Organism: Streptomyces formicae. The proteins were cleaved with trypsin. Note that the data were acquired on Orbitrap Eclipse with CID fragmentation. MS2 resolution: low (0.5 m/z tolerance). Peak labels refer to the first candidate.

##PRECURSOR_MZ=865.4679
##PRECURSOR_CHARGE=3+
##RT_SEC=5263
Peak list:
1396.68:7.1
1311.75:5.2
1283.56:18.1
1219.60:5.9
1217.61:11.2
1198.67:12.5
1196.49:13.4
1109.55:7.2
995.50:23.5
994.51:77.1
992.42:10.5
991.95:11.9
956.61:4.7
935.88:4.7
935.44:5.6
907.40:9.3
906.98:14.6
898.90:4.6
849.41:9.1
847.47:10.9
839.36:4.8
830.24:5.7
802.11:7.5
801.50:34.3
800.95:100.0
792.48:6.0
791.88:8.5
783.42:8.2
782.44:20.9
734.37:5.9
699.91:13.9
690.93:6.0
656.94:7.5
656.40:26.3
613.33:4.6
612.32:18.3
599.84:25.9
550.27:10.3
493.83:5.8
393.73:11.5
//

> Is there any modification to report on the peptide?
Yes, list a TMTpro tag on the N-terminus.

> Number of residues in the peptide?
21 residues long.

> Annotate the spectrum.
y5 = 612.32; y7 +GL = 782.44; y9 +PD = 994.51; y10 +D = 1109.55; y11 +S = 1196.49; y12 +S = 1283.56; y13 +L = 1396.68; b4^2+ = 393.73; b6^2+ +AE = 493.83; b7^2+ +L = 550.27; b8 +V = 1198.67; b8^2+ = 599.84; b9 +L = 1311.75; b9^2+ = 656.40; b10^2+ +S = 699.91; b12^2+ +SD = 800.95; b13^2+ +P = 849.41; b14^2+ +D = 906.98; b15^2+ +G = 935.44; b16^2+ +L = 991.95; b10-18^2+ = 690.93; b11-18^2+ = 734.37; b12-18^2+ = 791.88; y5 M+1 = 613.33; y7 M+1 = 783.42; y9 M+1 = 995.50

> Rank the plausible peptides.
(+304.21)-LRPDAELVLSSDPDGLPWGPR, 99%

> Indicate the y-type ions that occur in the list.
y5, y7, y9, y10, y11, y12 and y13.

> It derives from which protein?
Glutamate racemase (KY5_0835c, A0A291Q2V4), residues 31 to 51.